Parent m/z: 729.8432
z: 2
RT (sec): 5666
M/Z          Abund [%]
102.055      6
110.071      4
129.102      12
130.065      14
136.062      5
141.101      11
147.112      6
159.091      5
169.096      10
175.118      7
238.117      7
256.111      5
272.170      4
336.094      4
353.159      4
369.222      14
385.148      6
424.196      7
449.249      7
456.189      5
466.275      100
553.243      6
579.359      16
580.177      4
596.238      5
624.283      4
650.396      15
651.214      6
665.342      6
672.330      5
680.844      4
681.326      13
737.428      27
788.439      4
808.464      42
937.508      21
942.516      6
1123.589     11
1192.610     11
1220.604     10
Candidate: APS(+79.97)WEASALPPPR (very high, 99%)
Modifications: phosphorylation on S3; Formula: C63H96N17O21P; Monoisotopic mass: 1457.6704 Da; Backbone bonds with an ion: 11 of 12; Order taken from the database: A1-P2
Peak annotations: 175.118 is y1 +R, 272.170 is y2 +P, 369.222 is y3 +P, 466.275 is y4 +P, 579.359 is y5 +L, 650.396 is y6 +A, 737.428 is y7 +S, 808.464 is y8 +A, 937.508 is y9 +E, 1123.589 is y10 +W, 169.096 is b2 +AP, 336.094 is b3 +S(+79.97), 651.214 is b5 +WE, 449.249 is y4-NH3, 1192.610 is y11-H3PO4, 238.117 is b3-H3PO4, 424.196 is b4-H3PO4, 553.243 is b5-H3PO4, 141.101 is a2, 580.177 is internal-PS(+79.97)WE, 102.055 is immonium E, 159.091 is immonium W

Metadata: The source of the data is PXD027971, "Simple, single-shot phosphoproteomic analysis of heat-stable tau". Species in the dataset: Macaca mulatta and Rattus norvegicus. Conditions of this sample: material: dorsolateral prefrontal cortex; time: 15.5 years of age; age group: young; extract: heat-stable fraction, TiO2 phosphopeptide enrichment. The protease used was trypsin. Recorded on Q Exactive.